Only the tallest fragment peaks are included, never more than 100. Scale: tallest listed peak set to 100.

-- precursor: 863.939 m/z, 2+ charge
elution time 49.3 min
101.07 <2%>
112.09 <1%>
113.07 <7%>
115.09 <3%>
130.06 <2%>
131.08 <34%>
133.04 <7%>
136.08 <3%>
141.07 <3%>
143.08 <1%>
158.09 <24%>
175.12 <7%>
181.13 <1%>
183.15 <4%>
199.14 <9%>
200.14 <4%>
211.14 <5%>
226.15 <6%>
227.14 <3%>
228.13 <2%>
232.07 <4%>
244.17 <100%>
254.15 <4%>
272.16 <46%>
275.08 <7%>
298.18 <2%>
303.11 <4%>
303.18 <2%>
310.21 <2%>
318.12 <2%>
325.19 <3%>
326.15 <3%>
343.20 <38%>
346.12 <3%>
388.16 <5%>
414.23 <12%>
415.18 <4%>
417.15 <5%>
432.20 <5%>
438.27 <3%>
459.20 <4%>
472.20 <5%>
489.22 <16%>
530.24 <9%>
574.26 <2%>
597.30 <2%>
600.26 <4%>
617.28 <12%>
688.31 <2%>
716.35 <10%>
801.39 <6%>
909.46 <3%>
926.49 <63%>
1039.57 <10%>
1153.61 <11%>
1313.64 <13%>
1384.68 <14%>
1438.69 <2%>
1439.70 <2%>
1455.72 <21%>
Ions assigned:
m/z 175.12: y_1 +R
m/z 432.20: y_3 +PC[Carbamidomethyl]
m/z 489.22: y_4 +G
m/z 617.28: y_5 +Q
m/z 716.35: y_6 +V
m/z 926.49: y_8 +PI
m/z 1039.57: y_9 +L
m/z 1153.61: y_10 +N
m/z 1313.64: y_11 +C[Carbamidomethyl]
m/z 1384.68: y_12 +A
m/z 1455.72: y_13 +A
m/z 272.16: b_2 +[Carbamidomethyl]-TI
m/z 343.20: b_3 +A
m/z 414.23: b_4 +A
m/z 574.26: b_5 +C[Carbamidomethyl]
m/z 688.31: b_6 +N
m/z 801.39: b_7 +L
m/z 158.09: y_1-NH3
m/z 318.12: y_2-NH3
m/z 415.18: y_3-NH3
m/z 472.20: y_4-NH3
m/z 600.26: y_5-NH3
m/z 909.46: y_8-NH3
m/z 1438.69: y_13-NH3
m/z 254.15: b_2-H2O
m/z 325.19: b_3-H2O
m/z 131.08: a_1
m/z 244.17: a_2
m/z 115.09: int AA-CO
m/z 143.08: int AA
m/z 183.15: int LP-CO
m/z 200.14: int NL-CO
m/z 211.14: int LP
m/z 228.13: int NL
m/z 232.07: int AC[Carbamidomethyl]
m/z 275.08: int C[Carbamidomethyl]N
m/z 303.11: int AAC[Carbamidomethyl]
m/z 310.21: int PIV
m/z 346.12: int AC[Carbamidomethyl]N
m/z 388.16: int C[Carbamidomethyl]NL
m/z 417.15: int AAC[Carbamidomethyl]N
m/z 438.27: int NLPI
m/z 459.20: int AC[Carbamidomethyl]NL
m/z 101.07: imm Q
m/z 112.09: imm R-NH3
m/z 133.04: imm C(cam)
m/z 1439.70: y_13-NH3 M+1
Peptide call: [Carbamidomethyl]-TIAAC[Carbamidomethyl]NLPIVQGPC[Carbamidomethyl]R
Chance of being right: 70%
Runners-up: -

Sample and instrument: The sample analysed here came from Mus musculus. Sample details: strain: CD1; material: plasma; extract: heparin-bound fraction; health: normal pancreas. Protein digestion was performed with trypsin. Spectra were acquired on Q Exactive.